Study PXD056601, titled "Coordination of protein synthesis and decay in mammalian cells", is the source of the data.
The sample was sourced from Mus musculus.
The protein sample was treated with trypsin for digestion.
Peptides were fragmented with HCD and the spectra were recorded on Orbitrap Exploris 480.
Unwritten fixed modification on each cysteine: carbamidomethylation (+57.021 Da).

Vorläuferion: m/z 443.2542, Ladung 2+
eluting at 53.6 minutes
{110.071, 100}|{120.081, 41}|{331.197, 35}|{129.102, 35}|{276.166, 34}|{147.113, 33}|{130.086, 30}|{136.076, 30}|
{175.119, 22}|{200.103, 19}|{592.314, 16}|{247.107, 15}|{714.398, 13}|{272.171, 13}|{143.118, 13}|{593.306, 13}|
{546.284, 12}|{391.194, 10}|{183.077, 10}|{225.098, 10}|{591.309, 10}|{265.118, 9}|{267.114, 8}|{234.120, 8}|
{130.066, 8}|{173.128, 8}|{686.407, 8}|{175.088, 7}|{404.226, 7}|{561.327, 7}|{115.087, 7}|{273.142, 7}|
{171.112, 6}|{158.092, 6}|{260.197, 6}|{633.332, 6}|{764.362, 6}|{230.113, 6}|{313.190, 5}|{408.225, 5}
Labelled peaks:
y(1) 147.113
y(3) 331.197
y(6) 686.407
b(2) 200.103
b(3) 313.190
y(1)-H2O 129.102
y(1)-NH3 130.086
b(2)-NH3 183.077
Top candidate: AQLLEPSK, probability 98%
Modifications: none
Matched intensity: 27%
Bonds covered: 4 of 7
From protein: Developmentally-regulated GTP-binding protein 2 (Drg2, Q9QXB9)
Protein's organism: Mus musculus
Observed mass: 884.494 Da
Order not fixed by the main ion series: A1-Q2, L4-E5, P6-S7